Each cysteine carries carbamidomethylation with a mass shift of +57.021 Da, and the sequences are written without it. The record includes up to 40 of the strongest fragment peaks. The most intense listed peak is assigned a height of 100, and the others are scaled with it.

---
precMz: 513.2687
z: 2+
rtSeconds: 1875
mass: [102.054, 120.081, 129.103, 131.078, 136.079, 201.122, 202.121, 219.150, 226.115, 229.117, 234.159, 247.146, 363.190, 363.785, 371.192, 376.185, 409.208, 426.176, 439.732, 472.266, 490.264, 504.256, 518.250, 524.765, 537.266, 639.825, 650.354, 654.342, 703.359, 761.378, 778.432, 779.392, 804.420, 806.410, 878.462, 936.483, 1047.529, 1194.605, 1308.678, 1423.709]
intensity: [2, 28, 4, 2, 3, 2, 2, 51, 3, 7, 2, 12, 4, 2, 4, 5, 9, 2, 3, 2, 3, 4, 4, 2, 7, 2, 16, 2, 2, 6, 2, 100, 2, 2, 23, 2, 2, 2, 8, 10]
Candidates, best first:
- FVEIQFDK (toss-up)
- FVELQFDK (toss-up)
Precursor neutral mass: 1024.523 Da
Fragment ions, assuming the first:
- 102.054: imm. E
- 120.081: imm. F
- 129.103: y1-H2O
- 201.122: internal-VE-CO
- 219.150: a2
- 229.117: internal-VE
- 247.146: b2
- 371.192: internal-EIQ
- 376.185: b3
- 409.208: y3
- 439.732: y7++
- 504.256: p-H2O++
- 537.266: y4
- 650.354: y5
- 761.378: y6-H2O
- 779.392: y6
- 878.462: y7

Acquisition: The sample derives from Actinidia chinensis. Extracellular vesicles (pollensomes) were isolated from the medium of kiwi pollen germinated in vitro and profiled by proteomics. The aim was to characterise the vesicle proteome and its markers such as ALIX homolog. The sample: material: extracellular vesicles from pollen; treatment: germinated pollen; medium: germination medium (10% sucrose, boric acid, calcium nitrate). The protease used was trypsin. Instrument | TripleTOF 6600.